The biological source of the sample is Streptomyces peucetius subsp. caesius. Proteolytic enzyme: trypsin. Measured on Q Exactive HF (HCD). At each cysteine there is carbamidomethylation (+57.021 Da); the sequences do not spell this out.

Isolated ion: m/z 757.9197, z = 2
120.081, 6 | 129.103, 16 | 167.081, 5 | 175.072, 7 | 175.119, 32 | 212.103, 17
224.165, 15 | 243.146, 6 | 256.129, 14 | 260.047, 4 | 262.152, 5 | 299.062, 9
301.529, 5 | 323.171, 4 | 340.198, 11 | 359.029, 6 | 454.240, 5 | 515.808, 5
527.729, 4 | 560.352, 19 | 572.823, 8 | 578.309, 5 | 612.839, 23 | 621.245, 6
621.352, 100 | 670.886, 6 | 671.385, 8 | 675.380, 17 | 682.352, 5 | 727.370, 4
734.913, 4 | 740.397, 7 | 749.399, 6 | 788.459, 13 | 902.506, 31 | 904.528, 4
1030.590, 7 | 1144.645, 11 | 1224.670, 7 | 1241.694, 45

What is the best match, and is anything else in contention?
* SSVPNKNIDSAVKR - 99%

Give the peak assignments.
175.119: y1
560.352: y5
675.380: y6
788.459: y7
902.506: y8
1030.590: y9
515.808: y9(2+)
1144.645: y10
572.823: y10(2+)
1241.694: y11
621.352: y11(2+)
670.886: y12(2+)
175.072: b2
727.370: b7
1224.670: y11-NH3
612.839: y11-NH3(2+)
256.129: b3-H2O
749.399: precursor-NH3(2+)
212.103: int. PN
243.146: int. NK
340.198: int. PNK
454.240: int. PNKN
682.352: int. PNKNID
671.385: y12(2+) isotope

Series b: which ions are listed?
b2 and b7.